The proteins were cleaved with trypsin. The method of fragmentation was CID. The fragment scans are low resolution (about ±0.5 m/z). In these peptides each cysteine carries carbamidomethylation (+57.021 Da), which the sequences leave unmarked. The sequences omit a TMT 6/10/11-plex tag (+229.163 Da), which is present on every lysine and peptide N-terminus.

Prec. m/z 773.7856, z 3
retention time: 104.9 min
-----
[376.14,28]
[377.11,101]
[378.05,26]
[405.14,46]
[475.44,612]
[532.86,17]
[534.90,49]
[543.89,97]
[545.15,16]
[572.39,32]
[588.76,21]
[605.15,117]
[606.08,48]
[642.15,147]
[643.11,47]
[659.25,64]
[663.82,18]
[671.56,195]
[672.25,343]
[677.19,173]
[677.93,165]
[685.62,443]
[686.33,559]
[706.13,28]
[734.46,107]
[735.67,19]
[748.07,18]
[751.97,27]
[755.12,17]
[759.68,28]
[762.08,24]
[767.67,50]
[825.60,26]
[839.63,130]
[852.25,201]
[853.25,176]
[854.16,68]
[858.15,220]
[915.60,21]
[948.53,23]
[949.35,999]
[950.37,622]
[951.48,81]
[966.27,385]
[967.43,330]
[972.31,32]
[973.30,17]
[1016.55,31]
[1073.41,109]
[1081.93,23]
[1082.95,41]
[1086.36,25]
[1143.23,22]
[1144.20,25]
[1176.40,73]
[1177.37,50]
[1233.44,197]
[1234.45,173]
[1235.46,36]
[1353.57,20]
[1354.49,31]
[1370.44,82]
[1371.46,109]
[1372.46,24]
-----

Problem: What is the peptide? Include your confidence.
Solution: FLDTFLPLGHPPLPGSLLR (prob. 0.99)

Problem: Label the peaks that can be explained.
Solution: {"b1": 377.11, "y9(2+)": 475.44, "y10(2+)": 543.89, "y5": 545.15, "b3": 605.15, "b3 13C": 606.08, "y6": 642.15, "y6 13C": 643.11, "y13(2+)": 677.19, "b10(2+)": 686.33, "b4": 706.13, "b11(2+)": 734.46, "precursor-18(3+)": 767.67, "b13(2+)": 839.63, "y8": 852.25, "y16(2+)": 858.15, "y17(2+)": 915.60, "y9": 949.35, "y9 13C": 950.37, "b6": 966.27, "b17(2+)": 1016.55, "b18(2+)": 1073.41, "y10": 1086.36, "b8": 1176.40, "b8 13C": 1177.37, "b9": 1233.44, "b9 13C": 1234.45, "y13": 1353.57, "b10": 1370.44}